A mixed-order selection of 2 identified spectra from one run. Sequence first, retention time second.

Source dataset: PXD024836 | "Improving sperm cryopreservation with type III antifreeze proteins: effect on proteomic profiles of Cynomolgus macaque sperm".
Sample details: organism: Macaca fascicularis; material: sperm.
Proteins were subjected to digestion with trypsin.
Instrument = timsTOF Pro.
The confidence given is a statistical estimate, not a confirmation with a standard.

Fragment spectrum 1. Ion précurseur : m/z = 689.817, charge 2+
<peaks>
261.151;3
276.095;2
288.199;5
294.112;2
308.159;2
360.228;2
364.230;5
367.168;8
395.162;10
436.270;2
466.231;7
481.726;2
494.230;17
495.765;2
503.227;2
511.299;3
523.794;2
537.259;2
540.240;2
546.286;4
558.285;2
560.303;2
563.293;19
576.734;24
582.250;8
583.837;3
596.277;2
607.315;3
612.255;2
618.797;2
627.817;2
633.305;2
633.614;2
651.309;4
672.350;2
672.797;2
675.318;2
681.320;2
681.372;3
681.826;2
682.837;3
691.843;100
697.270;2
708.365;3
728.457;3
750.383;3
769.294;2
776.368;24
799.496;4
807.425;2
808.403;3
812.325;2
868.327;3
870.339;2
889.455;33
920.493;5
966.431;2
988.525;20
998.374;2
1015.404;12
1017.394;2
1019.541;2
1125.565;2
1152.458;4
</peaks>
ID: LIHFGNDYEDR (near certain)
Fragment assignments:
* 582.25 = y4
* 697.27 = y5 +D
* 868.33 = y7 +GN
* 1015.40 = y8 +F
* 1152.46 = y9 +H
* 576.73 = y9^2
* 364.23 = b3 +LIH
* 511.30 = b4 +F
* 998.37 = y8-17
tR = 26.7 min

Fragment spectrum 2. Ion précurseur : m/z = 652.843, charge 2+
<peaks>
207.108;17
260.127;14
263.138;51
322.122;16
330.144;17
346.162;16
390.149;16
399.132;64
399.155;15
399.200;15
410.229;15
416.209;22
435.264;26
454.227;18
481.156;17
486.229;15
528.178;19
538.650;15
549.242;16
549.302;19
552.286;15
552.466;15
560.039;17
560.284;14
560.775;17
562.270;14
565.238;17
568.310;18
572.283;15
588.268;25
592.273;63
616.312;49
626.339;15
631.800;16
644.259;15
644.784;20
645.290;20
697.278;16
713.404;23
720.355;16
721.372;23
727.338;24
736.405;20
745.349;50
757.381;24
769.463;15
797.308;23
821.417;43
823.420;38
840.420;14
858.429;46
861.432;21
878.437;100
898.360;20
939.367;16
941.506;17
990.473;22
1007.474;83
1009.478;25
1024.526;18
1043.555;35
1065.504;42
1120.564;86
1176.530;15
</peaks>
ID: AILEGTKPMTPF (near certain)
Fragment assignments:
* 263.14 = y2 +PF
* 592.27 = y5 +PMT
* 821.42 = y7 +TK
* 878.44 = y8 +G
* 1007.47 = y9 +E
* 1120.56 = y10 +L
* 941.51 = b9
* 330.14 = internal-PMT
* 416.21 = internal-EGTK
tR = 45.3 min